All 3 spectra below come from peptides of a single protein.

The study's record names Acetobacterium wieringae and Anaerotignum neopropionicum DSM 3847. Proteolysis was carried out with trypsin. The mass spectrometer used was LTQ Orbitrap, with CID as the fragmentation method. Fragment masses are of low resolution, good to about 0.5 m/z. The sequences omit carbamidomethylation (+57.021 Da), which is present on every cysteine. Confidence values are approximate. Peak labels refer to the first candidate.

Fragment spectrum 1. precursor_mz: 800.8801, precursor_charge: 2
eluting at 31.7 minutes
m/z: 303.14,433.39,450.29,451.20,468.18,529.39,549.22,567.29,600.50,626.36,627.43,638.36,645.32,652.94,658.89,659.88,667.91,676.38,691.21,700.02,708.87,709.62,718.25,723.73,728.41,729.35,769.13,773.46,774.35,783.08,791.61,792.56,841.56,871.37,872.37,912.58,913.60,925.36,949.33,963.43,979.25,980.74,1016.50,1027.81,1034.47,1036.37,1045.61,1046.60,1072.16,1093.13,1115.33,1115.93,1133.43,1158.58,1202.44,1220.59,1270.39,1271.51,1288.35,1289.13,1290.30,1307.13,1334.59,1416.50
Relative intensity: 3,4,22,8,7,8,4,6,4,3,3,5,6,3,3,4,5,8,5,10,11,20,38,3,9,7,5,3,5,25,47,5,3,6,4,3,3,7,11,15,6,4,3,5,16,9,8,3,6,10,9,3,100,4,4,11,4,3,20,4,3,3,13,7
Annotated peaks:
y4 468.18
y5 567.29
y6 638.36
y9 925.36
y12 1288.35
y13++ 708.87
b5 529.39
b6 676.38
b9 963.43
b10 1034.47
b11 1133.43
b12 1220.59
b13 1334.59
b14++ 718.25
y5-H2O 549.22
y13-H2O++ 700.02
b7-H2O 773.46
b7-NH3 774.35
b10-H2O 1016.50
prec-H2O++ 791.61
Candidate peptides:
1. AIKTDFDGDAVSNTF (confidence 99%)

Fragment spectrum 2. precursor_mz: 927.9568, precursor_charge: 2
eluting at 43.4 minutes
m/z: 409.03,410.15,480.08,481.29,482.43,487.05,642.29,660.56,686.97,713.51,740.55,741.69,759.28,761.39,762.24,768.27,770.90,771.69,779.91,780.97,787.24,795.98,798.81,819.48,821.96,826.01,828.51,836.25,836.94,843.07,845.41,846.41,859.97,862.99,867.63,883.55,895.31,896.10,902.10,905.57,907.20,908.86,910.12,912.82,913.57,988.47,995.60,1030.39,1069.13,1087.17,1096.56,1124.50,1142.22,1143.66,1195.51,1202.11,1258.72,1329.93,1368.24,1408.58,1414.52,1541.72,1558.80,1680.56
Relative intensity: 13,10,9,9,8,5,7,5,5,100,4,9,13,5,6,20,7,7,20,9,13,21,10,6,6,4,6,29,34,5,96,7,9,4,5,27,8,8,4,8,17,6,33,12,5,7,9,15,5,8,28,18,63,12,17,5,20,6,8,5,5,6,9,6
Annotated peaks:
y6 768.27
y9 995.60
y10 1096.56
y11 1195.51
y13 1408.58
b6 660.56
b7 759.28
b10 988.47
b15 1558.80
b15++ 779.91
b16++ 845.41
b6-H2O 642.29
b15-NH3 1541.72
Candidate peptides:
1. EAFVNVVTAGVDKNNMF (confidence 99%)

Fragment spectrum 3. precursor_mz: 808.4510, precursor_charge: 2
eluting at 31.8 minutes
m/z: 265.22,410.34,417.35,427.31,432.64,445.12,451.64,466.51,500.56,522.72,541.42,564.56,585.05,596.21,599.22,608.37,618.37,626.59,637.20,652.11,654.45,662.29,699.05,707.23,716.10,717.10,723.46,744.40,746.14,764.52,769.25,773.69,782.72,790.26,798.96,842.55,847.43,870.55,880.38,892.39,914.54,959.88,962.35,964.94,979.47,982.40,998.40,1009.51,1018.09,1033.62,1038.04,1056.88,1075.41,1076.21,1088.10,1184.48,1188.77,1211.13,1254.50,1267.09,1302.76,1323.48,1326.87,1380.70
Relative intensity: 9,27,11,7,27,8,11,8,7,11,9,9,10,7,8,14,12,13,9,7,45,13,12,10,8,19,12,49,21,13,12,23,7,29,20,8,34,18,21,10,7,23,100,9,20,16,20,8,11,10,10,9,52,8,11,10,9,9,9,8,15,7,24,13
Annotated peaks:
y6 618.37
y7 746.14
y8 847.43
y9 962.35
y10 1075.41
y11 1188.77
y13 1302.76
y13++ 652.11
b6 541.42
b7 654.45
b8 769.25
b9 870.55
b10 998.40
b12 1184.48
b14-H2O 1380.70
Candidate peptides:
1. ALEGGLLDTQSVTIAK (confidence 99%)

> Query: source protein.
Copper amine oxidase-like N-terminal domain-containing protein (CLNEO_01590, A0A136WHZ4, Anaerotignum neopropionicum).

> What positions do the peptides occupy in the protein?
AIKTDFDGDAVSNTF (316-330), ALEGGLLDTQSVTIAK (486-501), EAFVNVVTAGVDKNNMF (659-675).

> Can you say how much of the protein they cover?
48 of 802 residues (6%).